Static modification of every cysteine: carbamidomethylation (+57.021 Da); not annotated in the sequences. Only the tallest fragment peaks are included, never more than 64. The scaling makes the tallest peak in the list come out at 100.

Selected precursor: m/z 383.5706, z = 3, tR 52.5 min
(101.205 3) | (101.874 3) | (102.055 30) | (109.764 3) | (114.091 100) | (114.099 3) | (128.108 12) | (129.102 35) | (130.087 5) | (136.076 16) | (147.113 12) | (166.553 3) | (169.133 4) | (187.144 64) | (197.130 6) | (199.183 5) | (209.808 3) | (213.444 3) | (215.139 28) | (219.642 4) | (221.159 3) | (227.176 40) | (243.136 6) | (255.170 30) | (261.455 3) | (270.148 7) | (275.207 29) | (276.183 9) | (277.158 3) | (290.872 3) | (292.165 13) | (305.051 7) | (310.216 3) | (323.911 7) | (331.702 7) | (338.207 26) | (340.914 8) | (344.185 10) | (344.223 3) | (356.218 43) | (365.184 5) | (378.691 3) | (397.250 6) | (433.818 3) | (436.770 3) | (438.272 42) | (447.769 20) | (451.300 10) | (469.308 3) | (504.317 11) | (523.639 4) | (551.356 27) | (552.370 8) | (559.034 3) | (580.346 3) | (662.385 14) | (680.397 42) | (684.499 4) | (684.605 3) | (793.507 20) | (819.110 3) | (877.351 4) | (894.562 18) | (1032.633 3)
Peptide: [Acetyl]-VLTLELYKK
Match probability: 0.99
Monoisotopic mass: 1147.6853 Da
Intensity explained: 79%
Protein: Creatine kinase M-type (CKM, P06732)
Location: 33-41
Measured neutral mass: 1147.690 Da
Annotated peaks: 102.055 Imm-E | 114.091 a(1) | 129.102 y(1)-H2O | 130.087 y(1)-NH3 | 136.076 Imm-Y | 147.113 y(1) | 187.144 internal-LT-CO | 197.130 internal-LT-H2O | 215.139 internal-LT | 219.642 y(3)++ | 227.176 a(2) | 243.136 internal-LE | 255.170 b(2) | 275.207 y(2) | 276.183 y(4)++ | 292.165 internal-YK | 331.702 y(5)-H2O++ | 338.207 b(3)-H2O | 344.185 internal-TLE | 356.218 b(3) | 397.250 y(6)++ | 438.272 y(3) | 447.769 y(7)++ | 451.300 b(4)-H2O | 469.308 b(4) | 504.317 y(8)++ | 551.356 y(4) | 662.385 y(5)-H2O | 680.397 y(5)

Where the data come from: The sample derives from Homo sapiens. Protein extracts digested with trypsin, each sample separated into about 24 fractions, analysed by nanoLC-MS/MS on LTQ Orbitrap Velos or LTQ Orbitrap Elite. The proteins had been digested by trypsin. How were the ions fragmented? By HCD.